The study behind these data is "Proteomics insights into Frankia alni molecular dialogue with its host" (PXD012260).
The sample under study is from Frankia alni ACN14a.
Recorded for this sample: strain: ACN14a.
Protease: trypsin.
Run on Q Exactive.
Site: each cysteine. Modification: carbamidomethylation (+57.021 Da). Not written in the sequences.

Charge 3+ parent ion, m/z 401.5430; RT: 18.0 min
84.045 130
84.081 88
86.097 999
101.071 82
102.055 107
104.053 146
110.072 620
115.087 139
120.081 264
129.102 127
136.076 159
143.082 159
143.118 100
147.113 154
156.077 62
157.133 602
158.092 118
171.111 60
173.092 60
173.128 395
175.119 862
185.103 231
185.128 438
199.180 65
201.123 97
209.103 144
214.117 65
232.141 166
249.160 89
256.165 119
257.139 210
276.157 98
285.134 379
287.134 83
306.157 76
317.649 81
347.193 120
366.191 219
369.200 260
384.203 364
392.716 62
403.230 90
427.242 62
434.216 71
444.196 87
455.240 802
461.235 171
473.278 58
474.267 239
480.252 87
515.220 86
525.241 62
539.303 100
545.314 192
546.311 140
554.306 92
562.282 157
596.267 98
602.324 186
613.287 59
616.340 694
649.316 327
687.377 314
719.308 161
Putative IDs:
- HFVAVSTNAEK: secure, 99%
Mods: none | Molecular formula: C53H83N15O17 | Precursor error: -1.6 ppm | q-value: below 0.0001 | From protein: Glucose-6-phosphate isomerase (pgi, Q0RUK4) | Location: 258-268 | Protein's organism: Frankia alni | Neutral mass: 1201.607 Da | Order taken from the database: H1-F2
Peak identities: 147.11 -> y1+; 276.16 -> y2+; 347.19 -> y3+; 461.24 -> y4+; 562.28 -> y5+; 649.32 -> y6+; 285.13 -> b2+; 384.20 -> b3+; 455.24 -> b4+; 554.31 -> b5+; 129.10 -> y1-H2O+; 366.19 -> b3-H2O+; 257.14 -> a2+; 427.24 -> a4+; 287.13 -> internal-TNA; 84.05 -> E-H2O immonium; 84.08 -> K-NH3 immonium; 102.06 -> E immonium; 110.07 -> H immonium; 120.08 -> F immonium